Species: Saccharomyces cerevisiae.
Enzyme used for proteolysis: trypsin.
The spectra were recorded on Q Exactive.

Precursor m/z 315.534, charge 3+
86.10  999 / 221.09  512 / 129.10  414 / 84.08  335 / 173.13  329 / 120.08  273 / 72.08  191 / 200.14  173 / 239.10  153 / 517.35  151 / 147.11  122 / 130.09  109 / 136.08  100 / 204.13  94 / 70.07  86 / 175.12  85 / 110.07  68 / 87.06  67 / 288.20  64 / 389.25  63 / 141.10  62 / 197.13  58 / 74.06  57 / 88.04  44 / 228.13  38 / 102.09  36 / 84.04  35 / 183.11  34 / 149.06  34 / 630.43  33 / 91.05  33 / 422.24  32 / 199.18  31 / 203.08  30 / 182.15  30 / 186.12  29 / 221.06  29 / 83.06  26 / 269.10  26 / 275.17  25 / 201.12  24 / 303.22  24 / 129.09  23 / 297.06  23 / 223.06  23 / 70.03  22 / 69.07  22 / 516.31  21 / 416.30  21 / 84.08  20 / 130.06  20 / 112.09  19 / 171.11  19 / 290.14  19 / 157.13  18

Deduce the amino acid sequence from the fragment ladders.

The neutral mass calculated from the precursor m/z 315.534 and charge 3+ is 943.580 Da.

y ions: C-terminus first, starting mass water plus a proton (19.018):
y1 147.11: +128.09 = K
y2 303.22: +156.11 = R
y3 416.30: +113.08 = L/I
y4 517.35: +101.05 = T
y5 630.43: +113.08 = L/I
Taking the last y ion from MH+ leaves 314.16 = a gap that fits K + W, or Q + W (order open)

Partial sequence: [314.16]LTLRK. Each L may be isoleucine.

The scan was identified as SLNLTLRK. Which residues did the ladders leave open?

314.16 Da is SLN, whose residues add up to 314.159.
Its calculated mass is 943.581 Da, and the precursor gives 943.580.

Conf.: 99%
Assigned peaks: L/I immonium = 86.10 | y1-H2O = 129.10 | K-NH3 immonium = 84.08 | a2 = 173.13 | y3-NH3^2+ = 200.14 | y4 = 517.35 | y1 = 147.11 | y1-NH3 = 130.09 | N immonium = 87.06 | y1^2+ = 74.06 | b2-H2O = 183.11 | y5 = 630.43 | b2 = 201.12 | y2 = 303.22 | y3 = 416.30 | R-NH3 immonium = 112.09